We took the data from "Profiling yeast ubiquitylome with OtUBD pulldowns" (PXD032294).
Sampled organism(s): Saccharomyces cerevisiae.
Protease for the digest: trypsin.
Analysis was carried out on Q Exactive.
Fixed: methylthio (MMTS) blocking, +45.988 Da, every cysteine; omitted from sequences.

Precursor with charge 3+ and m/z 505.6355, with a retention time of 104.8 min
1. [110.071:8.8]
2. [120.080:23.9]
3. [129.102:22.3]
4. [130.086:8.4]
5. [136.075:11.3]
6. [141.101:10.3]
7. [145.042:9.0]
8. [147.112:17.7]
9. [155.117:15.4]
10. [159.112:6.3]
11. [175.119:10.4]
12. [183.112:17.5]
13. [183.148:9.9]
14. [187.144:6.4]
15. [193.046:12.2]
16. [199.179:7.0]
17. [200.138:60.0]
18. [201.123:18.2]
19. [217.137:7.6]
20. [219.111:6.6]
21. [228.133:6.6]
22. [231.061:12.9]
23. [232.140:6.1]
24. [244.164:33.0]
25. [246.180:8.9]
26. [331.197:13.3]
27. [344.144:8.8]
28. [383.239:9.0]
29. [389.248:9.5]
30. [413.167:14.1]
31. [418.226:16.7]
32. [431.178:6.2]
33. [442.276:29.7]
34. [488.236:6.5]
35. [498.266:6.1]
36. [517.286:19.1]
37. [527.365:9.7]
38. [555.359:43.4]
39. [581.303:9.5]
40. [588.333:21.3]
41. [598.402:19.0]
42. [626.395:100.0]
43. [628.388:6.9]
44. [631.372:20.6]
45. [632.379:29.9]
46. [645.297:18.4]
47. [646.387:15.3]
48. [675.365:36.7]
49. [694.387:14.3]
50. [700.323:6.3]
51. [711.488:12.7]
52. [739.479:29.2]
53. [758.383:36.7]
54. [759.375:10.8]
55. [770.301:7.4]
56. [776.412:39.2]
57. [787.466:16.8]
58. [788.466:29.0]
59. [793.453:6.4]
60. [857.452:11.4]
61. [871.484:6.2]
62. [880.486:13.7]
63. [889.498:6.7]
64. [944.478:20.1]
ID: RATILALTSAVSSPK
Reliability: confident
Other candidates: none
Modifications: none
Chemical formula: C66H119N19O21
Share of listed intensity explained: 43%
Backbone bonds with an ion: 10 of 14
Taxon: Saccharomyces cerevisiae
Precursor neutral mass: 1513.885 Da
Marked peaks:
y1-H2O 129.10
y1-NH3 130.09
y1 147.11
y2 244.16
y3 331.20
y4 418.23
b4 442.28
a5 527.37
b5 555.36
y6 588.33
a6 598.40
b6 626.40
y7 675.37
a7 711.49
b7 739.48
y8 776.41
y9-H2O 871.48
y9 889.50